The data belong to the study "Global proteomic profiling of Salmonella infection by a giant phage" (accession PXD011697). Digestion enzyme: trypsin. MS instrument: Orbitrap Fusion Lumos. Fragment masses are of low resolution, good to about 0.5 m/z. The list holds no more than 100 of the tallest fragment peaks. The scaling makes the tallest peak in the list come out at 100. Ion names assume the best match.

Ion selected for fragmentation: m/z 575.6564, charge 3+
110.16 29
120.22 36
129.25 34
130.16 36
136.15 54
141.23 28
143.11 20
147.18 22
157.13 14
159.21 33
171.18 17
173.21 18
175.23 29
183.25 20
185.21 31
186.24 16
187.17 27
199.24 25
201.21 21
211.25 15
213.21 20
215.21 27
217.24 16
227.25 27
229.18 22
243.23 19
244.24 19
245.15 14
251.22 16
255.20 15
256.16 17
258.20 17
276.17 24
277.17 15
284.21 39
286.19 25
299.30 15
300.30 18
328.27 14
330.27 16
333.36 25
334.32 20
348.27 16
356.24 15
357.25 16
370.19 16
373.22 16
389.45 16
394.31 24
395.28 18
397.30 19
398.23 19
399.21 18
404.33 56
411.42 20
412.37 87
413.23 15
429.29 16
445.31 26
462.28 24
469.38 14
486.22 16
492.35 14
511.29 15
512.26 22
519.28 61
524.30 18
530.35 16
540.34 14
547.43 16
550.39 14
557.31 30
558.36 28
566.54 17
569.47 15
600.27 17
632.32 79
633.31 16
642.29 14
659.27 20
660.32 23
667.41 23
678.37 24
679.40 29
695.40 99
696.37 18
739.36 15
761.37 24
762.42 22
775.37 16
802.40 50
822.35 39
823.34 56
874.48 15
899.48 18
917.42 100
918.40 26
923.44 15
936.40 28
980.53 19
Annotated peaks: 147.18 = y1+ | 276.17 = y2+ | 404.33 = y4+ | 519.28 = y5+ | 632.32 = y6+ | 373.22 = y7++ | 802.40 = y8+ | 917.42 = y9+ | 299.30 = b2+ | 412.37 = b3+ | 255.20 = b4++ | 695.40 = b5+ | 348.27 = b5++ | 923.44 = b7+ | 462.28 = b7++ | 980.53 = b8+ | 547.43 = b9++ | 394.31 = b3-H2O+ | 492.35 = b4-NH3+ | 678.37 = b5-NH3+ | 159.21 = W immonium | 413.23 = b3+ isotope | 633.31 = y6+ isotope | 696.37 = b5+ isotope | 918.40 = y9+ isotope
Candidate sequences:
* K(cam)LLPWIDGLLDAGEK | moderate, 80%
* (cam)-KLLPWIDGLLDAGEK | very low, 10%
Positional isomers that this scan does not fully resolve.
Neutral mass: 1723.947 Da